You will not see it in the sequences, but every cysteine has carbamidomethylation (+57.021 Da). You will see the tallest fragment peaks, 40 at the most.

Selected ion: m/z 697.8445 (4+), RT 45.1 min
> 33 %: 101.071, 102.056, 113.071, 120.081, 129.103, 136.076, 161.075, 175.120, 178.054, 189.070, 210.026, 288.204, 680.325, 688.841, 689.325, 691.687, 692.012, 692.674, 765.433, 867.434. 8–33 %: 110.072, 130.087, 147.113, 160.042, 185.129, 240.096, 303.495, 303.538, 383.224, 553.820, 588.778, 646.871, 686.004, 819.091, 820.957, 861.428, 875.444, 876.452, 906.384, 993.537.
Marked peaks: 175.120 y1 | 288.204 y2 | 765.433 y6 | 383.224 y6^2 | 993.537 y8 | 553.820 y9^2 | 646.871 y11^2 | 867.434 y22^3 | 189.070 b2 | 161.075 a2 | 101.071 imm. Q | 110.072 imm. H | 136.076 imm. Y
Assignment: GMM(ox)TTIHSYTNDQSVLDLPHKDLR
Assignment confidence: very likely
Other possibilities: GM(ox)MTTIHSYTNDQSVLDLPHKDLR (long shot)
Positional isomers that this scan does not fully resolve.
Calculated monoisotopic mass: 2787.3320 Da
Explained intensity: 34%
Bonds covered: 7 of 23
From protein: Glyceraldehyde-3-phosphate dehydrogenase (gap, A0ABT6TRD7)
Order not shown by the fragments: G1-M2, M3-Q13, S14-V15, D17-L18, P19-D22

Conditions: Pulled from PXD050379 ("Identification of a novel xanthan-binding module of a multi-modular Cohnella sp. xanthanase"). The sample under study is from Cohnella sp. Sample details: strain: 56 VKM B-36720; genome: JAZDQE000000000; material: culture supernatant (secretome); extract: in-gel tryptic digest. Digestion: trypsin. These are HCD spectra acquired on Q Exactive HF.